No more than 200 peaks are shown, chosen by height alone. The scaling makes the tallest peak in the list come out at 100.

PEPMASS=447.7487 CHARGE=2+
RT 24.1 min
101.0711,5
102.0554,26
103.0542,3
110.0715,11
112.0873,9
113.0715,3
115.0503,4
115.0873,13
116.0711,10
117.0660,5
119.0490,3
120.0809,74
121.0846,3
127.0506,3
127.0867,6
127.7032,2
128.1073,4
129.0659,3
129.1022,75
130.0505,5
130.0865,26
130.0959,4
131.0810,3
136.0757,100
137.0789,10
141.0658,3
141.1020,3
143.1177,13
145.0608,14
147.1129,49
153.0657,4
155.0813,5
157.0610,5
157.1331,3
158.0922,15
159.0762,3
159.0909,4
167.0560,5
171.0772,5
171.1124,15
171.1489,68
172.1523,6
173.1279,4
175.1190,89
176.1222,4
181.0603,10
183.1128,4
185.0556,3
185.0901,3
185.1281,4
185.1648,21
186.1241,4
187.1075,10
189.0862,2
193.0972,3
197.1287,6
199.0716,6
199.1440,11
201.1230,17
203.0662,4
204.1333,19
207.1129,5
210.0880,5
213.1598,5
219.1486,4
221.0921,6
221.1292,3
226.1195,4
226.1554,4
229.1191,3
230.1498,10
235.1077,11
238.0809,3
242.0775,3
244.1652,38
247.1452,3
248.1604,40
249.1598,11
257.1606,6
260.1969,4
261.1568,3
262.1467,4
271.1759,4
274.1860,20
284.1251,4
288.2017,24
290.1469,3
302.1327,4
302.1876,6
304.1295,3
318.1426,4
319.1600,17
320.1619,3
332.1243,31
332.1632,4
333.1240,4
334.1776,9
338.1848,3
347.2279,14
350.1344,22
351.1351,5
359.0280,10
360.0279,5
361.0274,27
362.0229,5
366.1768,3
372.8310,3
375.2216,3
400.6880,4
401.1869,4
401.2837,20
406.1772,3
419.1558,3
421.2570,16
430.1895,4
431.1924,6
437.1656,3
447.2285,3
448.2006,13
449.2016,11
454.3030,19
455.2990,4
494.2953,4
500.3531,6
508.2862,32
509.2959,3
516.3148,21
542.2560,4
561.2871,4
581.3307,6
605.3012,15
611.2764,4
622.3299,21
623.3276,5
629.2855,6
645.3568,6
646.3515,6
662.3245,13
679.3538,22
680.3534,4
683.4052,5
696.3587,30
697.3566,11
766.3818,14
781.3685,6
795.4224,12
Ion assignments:
y1 +K	147.1129
y2 +T	248.1604
y3 +V	347.2279
y4 +F	494.2953
y5 +S	581.3307
y6 +D	696.3587
y7 +V	795.4224
b2 +VV	199.1440
y1-H2O	129.1022
y1-NH3	130.0865
y2-H2O	230.1498
a2	171.1489
int VDS-H2O	284.1251
int VDS	302.1327
int DSF-H2O	332.1243
int SFV	334.1776
int DSF	350.1344
int VDSF	449.2016
F immonium	120.0809
F immonium+i	121.0846
a2+i	172.1523
int DSF-H2O+i	333.1240
int DSF+i	351.1351
y6+i	697.3566
Leading candidate: VVDSFVTK
Conf.: almost certain, 99%
Modified residues: none | Elemental formula: C41H67N9O13 | Mass error: -3.3 ppm | Explained intensity: 32% | Bond coverage: 7 of 7 | Neutral mass: 893.483 Da

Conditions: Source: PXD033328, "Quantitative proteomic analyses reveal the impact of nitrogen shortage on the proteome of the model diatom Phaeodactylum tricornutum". Sample organism: Phaeodactylum tricornutum. Digested with trypsin. Fragment spectra were generated by HCD and measured on Q Exactive HF.